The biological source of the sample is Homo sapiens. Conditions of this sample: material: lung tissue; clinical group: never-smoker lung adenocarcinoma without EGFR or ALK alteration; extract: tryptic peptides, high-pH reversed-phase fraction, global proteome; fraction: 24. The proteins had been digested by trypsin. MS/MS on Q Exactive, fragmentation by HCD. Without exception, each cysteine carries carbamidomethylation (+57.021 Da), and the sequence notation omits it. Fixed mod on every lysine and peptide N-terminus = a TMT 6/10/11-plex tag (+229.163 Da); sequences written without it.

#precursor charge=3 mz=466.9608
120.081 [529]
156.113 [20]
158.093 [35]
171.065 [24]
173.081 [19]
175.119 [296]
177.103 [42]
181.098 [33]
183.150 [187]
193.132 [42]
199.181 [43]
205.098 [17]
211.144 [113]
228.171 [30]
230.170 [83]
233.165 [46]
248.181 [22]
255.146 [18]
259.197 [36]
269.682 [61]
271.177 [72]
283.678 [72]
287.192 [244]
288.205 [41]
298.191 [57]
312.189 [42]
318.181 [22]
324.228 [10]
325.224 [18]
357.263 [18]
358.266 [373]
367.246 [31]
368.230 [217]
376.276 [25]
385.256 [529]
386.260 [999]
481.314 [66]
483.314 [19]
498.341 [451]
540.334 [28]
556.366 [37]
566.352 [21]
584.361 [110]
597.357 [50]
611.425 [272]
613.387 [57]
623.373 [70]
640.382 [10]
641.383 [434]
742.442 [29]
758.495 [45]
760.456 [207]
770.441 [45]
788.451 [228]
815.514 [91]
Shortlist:
1) GVPTGFILPIR, 0.99
Chemical formula: C64[13C]4H112N15[15N]O15 | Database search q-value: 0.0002 | Protein: C-1-tetrahydrofolate synthase, cytoplasmic (MTHFD1, P11586) | Order not fixed by the main ion series: none
What each peak is: [(386.260, "b2"), (385.256, "y3"), (120.081, "immonium F"), (498.341, "y4"), (641.383, "b5"), (358.266, "a2"), (175.119, "y1"), (611.425, "y5"), (287.192, "b1"), (788.451, "b6"), (368.230, "y3-NH3"), (760.456, "a6"), (183.150, "int LP-CO"), (211.144, "int LP"), (584.361, "b4"), (815.514, "y7"), (230.170, "tag ion"), (271.177, "y2-NH3"), (623.373, "b5-H2O"), (481.314, "y4-NH3"), (613.387, "a5"), (770.441, "b6-H2O"), (758.495, "y6"), (177.103, "int GF-CO"), (193.132, "y3++"), (288.205, "y2"), (556.366, "a4"), (259.197, "a1"), (158.093, "y1-NH3"), (367.246, "y3-H2O"), (318.181, "int GFI"), (566.352, "b4-H2O"), (483.314, "b3"), (205.098, "int GF"), (324.228, "int ILP")]